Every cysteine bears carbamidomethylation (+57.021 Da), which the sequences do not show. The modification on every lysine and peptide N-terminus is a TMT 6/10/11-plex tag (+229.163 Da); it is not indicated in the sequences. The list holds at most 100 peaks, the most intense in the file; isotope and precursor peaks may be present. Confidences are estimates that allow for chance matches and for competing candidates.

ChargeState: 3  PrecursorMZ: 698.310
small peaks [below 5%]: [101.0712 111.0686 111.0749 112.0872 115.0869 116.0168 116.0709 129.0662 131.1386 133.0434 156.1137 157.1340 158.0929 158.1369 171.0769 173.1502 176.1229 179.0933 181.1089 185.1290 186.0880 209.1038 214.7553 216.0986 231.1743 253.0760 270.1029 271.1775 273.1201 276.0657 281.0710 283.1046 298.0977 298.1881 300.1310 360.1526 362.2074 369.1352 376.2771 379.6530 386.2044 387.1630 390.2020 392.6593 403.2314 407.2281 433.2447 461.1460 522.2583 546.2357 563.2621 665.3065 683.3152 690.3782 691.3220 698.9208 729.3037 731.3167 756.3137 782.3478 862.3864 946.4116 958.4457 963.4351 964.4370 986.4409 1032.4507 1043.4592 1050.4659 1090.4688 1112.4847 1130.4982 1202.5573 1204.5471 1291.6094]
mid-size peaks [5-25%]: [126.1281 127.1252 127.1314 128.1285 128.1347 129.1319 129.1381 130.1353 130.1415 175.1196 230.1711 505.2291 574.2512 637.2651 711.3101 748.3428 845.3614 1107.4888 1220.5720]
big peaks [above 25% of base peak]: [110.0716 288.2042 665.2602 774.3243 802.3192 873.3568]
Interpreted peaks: {"175.1196": "y1 +R", "288.2042": "y2 +I", "403.2314": "y3 +D", "563.2621": "y4 +C", "691.3220": "y5 +Q", "748.3428": "y6 +G", "862.3864": "y7 +N", "963.4351": "y8 +T", "1050.4659": "y9 +S", "1107.4888": "y10 +G", "1220.5720": "y11 +L", "1291.6094": "y12 +A", "390.2020": "b1 +C", "505.2291": "b2 +D", "665.2602": "b3 +C", "802.3192": "b4 +H", "873.3568": "b5 +A", "986.4409": "b6 +L", "1043.4592": "b7 +G", "1130.4982": "b8 +S", "158.0929": "y1-NH3", "271.1775": "y2-NH3", "386.2044": "y3-NH3", "546.2357": "y4-NH3", "731.3167": "y6-NH3", "845.3614": "y7-NH3", "946.4116": "y8-NH3", "1032.4507": "y9-H2O", "1090.4688": "y10-NH3", "1202.5573": "y11-H2O", "392.6593": "b4-H2O^2", "1112.4847": "b8-H2O", "362.2074": "a1", "637.2651": "a3", "774.3243": "a4", "958.4457": "a6", "157.1340": "int AL-CO", "181.1089": "int HA-CO", "185.1290": "int AL", "186.0880": "int GQ", "209.1038": "int HA", "216.0986": "int TN", "270.1029": "int CH-CO", "273.1201": "int TNG", "276.0657": "int DC", "298.0977": "int CH", "300.1310": "int NGQ", "360.1526": "int GSTN", "369.1352": "int CHA", "461.1460": "int GQCD", "101.0712": "Q immonium", "110.0716": "H immonium", "112.0872": "R-NH3 immonium", "133.0434": "C(cam) immonium", "230.1711": "tag ion", "126.1281": "tag reporter", "127.1252": "tag reporter", "127.1314": "tag reporter", "128.1285": "tag reporter", "128.1347": "tag reporter", "129.1319": "tag reporter", "129.1381": "tag reporter", "130.1353": "tag reporter", "130.1415": "tag reporter", "131.1386": "tag reporter", "111.0749": "H immonium isotope", "158.1369": "int AL-CO isotope", "176.1229": "y1 isotope", "231.1743": "tag ion isotope"}
Interpretation: CDCHALGSTNGQCDIR [0.99]
Formula: C78[13C]4H134N27[15N]O30S3; Theoretical neutral mass: 2091.9087 Da; Matched intensity: 91%; Backbone bonds with an ion: 15 of 15; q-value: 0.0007; Protein: Laminin subunit gamma-1 (LAMC1, P11047); Precursor neutral mass: 2091.908 Da; Order not fixed by the main ion series: none

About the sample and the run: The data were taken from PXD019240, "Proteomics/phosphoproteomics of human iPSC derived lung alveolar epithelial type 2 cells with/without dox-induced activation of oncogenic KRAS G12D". Species sampled: Homo sapiens. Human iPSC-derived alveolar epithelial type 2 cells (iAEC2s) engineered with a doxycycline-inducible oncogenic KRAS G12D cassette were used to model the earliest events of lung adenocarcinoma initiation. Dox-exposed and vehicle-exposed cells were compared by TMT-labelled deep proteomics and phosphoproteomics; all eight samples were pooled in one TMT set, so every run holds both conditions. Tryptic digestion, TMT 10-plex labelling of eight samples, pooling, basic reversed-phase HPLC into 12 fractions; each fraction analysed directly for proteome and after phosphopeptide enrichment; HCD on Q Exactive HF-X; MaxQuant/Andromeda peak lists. Sample details: strain: iPSC line with NKX2-1 GFP and SFTPC tdTomato reporters; material: iPSC-derived alveolar epithelial type 2 cells; genotype: doxycycline-inducible KRAS G12D in AAVS1; extract: whole proteome; tmt mix: doxycycline vs vehicle. The sample was digested using trypsin. Measured on Q Exactive HF-X. These are deconvoluted peaks, so an ion of higher charge, the precursor included, can appear at its 1+ m/z.